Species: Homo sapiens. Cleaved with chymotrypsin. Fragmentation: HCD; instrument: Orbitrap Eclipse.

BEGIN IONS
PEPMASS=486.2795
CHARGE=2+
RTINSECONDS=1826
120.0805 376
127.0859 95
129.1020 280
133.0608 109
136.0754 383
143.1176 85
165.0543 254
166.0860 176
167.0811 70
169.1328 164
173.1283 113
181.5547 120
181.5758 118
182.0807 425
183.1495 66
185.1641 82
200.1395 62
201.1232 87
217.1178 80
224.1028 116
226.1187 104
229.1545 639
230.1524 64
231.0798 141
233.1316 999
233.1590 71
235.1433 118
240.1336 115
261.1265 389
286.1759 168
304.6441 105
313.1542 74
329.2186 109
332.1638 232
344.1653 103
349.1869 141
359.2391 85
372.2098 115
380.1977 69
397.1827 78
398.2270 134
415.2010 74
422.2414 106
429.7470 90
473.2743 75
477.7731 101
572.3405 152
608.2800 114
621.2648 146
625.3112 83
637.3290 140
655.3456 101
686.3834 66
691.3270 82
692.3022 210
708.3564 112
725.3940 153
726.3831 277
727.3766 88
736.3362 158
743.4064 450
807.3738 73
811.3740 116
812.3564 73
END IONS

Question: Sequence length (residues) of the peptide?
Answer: Its length is 10 residues.

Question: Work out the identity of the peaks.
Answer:
- y2, 229.1545
- y3, 286.1759
- b2, 230.1524
- b3, 329.2186
- b5, 473.2743
- b6, 572.3405
- b7, 686.3834
- b8, 743.4064
- b8(2+), 372.2098
- b8-H2O, 725.3940
- b8-NH3, 726.3831

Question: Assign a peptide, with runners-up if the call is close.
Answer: KTVSGVNGPL
Match confidence: 99%

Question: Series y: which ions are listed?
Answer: y2 and y3.

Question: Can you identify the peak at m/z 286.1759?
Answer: m/z 286.1759 is assigned as y3, that is, the last 3 residues (GPL), charge 1+.

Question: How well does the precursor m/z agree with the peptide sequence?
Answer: The calculated m/z comes out at 486.2796, for an error of -0.3 ppm.